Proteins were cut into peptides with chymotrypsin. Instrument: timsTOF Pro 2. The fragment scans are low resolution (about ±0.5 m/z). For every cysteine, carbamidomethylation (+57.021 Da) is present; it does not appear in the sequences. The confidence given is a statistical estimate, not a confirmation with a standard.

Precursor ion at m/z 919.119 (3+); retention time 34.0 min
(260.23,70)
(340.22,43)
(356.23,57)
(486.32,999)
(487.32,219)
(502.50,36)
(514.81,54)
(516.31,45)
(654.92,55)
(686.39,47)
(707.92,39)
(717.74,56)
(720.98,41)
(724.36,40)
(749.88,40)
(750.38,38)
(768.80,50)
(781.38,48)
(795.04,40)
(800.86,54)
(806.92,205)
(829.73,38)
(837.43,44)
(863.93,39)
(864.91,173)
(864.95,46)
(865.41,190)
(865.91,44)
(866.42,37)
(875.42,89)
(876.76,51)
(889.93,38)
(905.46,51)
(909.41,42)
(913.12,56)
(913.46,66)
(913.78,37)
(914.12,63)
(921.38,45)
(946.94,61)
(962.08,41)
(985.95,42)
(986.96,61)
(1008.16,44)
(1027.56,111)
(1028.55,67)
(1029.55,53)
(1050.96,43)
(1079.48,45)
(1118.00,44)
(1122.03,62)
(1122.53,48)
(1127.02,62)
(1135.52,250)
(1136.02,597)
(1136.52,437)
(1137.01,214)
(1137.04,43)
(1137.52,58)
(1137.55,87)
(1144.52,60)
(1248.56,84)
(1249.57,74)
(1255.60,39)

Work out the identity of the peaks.
y2 +KL 260.23
y4 +PE 486.32
y10 1144.52
y15(2+) 864.91
b9 1027.56
b11 +PM 1255.60
b13(2+) +DQ 749.88
b15(2+) +LD 863.93
b17(2+) +DE 985.95
b20(2+) +EGL 1136.02
b22(2+) +PE 1248.56
b23(3+) +K 875.42
y4 isotope 487.32
b9 isotope 1028.55

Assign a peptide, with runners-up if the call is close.
TFPRPVTVEPMDQLDDEEGLPEKL, probability 99%

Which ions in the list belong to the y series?
y2, y4, y10 and y15.

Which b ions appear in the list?
b9, b11, b13, b15, b17, b20, b22 and b23.

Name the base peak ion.
m/z 486.32 represents y4, namely the last 4 residues (PEKL), charge 1+.